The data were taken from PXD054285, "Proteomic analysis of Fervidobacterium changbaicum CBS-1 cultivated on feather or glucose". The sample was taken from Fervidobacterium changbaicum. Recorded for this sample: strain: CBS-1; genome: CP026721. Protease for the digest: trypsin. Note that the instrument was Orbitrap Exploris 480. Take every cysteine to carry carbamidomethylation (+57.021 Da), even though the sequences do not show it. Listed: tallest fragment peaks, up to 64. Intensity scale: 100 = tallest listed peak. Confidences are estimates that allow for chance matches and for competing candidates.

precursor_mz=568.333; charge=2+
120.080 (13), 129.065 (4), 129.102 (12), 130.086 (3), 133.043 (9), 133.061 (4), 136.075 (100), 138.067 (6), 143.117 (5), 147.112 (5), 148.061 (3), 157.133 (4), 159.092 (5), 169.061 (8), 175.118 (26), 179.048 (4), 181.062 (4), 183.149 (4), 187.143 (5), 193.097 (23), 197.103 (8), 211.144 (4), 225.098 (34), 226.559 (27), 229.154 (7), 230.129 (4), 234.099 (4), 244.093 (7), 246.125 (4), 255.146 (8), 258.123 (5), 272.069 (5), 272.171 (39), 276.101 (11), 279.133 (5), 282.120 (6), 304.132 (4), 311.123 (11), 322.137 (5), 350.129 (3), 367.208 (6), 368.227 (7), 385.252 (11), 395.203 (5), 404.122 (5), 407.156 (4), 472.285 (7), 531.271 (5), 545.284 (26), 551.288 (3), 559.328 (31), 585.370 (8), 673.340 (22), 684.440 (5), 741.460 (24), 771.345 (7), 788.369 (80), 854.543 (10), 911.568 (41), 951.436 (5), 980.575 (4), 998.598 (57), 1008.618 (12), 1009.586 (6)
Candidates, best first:
1. HSGLGVISPLR (confidence 0.80)
2. HSGLGVISPIR (confidence 0.15)
These differ only by I and L, which have the same mass.
Observed mass: 1134.651 Da
Peak assignments for the leading candidate: 175.118 is y1, 197.103 is a2, 225.098 is b2, 282.120 is b3, 367.208 is b8-H2O^2, 368.227 is y3-NH3, 385.252 is y3, 395.203 is b4, 472.285 is y4, 551.288 is b6, 559.328 is parent-H2O^2, 585.370 is y5, 684.440 is y6, 741.460 is y7, 854.543 is y8, 911.568 is y9, 980.575 is y10-H2O, 998.598 is y10